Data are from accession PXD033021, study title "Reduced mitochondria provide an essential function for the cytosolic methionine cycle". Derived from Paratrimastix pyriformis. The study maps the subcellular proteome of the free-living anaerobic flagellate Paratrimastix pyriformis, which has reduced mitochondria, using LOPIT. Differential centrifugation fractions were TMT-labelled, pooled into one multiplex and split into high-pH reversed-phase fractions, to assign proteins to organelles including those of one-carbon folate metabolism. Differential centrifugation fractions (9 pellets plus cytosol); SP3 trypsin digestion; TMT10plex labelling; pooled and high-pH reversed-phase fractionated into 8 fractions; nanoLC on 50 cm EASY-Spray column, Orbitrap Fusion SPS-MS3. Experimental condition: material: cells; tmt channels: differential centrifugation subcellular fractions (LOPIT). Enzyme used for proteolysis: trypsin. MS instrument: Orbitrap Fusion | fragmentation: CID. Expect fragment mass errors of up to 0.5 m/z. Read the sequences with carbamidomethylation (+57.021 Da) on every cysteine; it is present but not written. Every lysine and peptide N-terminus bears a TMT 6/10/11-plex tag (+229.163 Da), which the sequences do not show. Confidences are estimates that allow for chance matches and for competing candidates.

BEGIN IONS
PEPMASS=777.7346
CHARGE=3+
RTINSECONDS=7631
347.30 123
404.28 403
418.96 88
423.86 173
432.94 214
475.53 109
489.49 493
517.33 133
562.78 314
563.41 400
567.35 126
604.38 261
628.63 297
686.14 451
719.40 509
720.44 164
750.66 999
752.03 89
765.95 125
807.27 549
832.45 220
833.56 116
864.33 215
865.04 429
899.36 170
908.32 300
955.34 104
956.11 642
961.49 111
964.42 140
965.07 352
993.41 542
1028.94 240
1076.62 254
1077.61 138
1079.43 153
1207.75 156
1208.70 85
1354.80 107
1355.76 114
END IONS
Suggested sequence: EHAPSIIFMDEIDSIGATR
Certainty: confident
Formula: C99[13C]4H164N25[15N]O33S
Monoisotopic mass: 2330.1779 Da
Precursor error: +1.7 ppm
Protein match: 26S proteasome regulatory subunit 8 (PAPYR_6865, A0ABQ8UED2)
Protein's organism: Paratrimastix pyriformis
Neutral mass: 2330.182 Da
Order not fixed by the main ion series: E1-A3, P4-I6
Interpreted peaks:
y3 347.30
y4 404.28
y5 517.33
y6 604.38
y7 719.40
y8 832.45
y9 961.49
y10 1076.62
y12 1354.80
b3 567.35
b6 2+ 432.94
b7 2+ 489.49
b8 2+ 562.78
b9 2+ 628.63
b10 2+ 686.14
b11 2+ 750.66
b12 2+ 807.27
b14 2+ 908.32
b15 2+ 964.42
b16 2+ 993.41
b17 2+ 1028.94
b18 2+ 1079.43
b13 2+ or b6 864.33
y7 iso1 720.44
y8 iso1 833.56
y10 iso1 1077.61
y12 iso1 1355.76